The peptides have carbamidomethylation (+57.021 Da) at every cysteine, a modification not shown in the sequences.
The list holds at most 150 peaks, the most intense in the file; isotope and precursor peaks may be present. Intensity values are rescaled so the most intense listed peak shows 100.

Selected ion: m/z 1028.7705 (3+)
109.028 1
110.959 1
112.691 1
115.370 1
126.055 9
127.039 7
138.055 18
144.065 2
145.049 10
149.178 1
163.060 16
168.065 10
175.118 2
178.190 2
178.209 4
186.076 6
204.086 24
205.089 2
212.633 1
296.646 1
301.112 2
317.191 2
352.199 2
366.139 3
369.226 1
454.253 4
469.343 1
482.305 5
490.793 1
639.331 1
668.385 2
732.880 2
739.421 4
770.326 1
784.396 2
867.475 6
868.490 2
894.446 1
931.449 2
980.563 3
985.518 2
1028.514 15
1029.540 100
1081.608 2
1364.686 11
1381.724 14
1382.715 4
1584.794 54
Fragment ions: 175.118 (y1), 317.191 (y3), 454.253 (y4), 668.385 (y6), 739.421 (y7), 867.475 (y8), 980.563 (y9), 490.793 (y9++), 1081.608 (y10), 301.112 (b3), 138.055 (HexNAc fragment oxonium), 144.065 (HexNAc fragment oxonium), 168.065 (HexNAc-2H2O oxonium), 186.076 (HexNAc-H2O oxonium), 204.086 (HexNAc oxonium), 366.139 (HexHexNAc oxonium), 894.446 (Y2++), 1381.724 (Y0), 1584.794 (Y1), 352.199 (int. TLH), 205.089 (HexNAc oxonium iso1), 1382.715 (Y0 iso1)
Best hit: DN(HexNAc2Hex8)ATLQATLHAAR [90%]
Mods: an N-glycan of composition HexNAc2Hex8 on N2
Theoretical neutral mass: 3083.2923 Da
Error: -0.9 ppm
Intensity explained: 46%
Cleavages seen: 8 of 12
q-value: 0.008

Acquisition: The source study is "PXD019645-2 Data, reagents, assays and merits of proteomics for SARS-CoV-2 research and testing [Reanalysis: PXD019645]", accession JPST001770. Cell line proteomes, deep-scale with peptide fractionation; LC-MS/MS on an Orbitrap Fusion Lumos; reanalysed with MaxQuant. Digested with trypsin. Instrument | Orbitrap Fusion Lumos.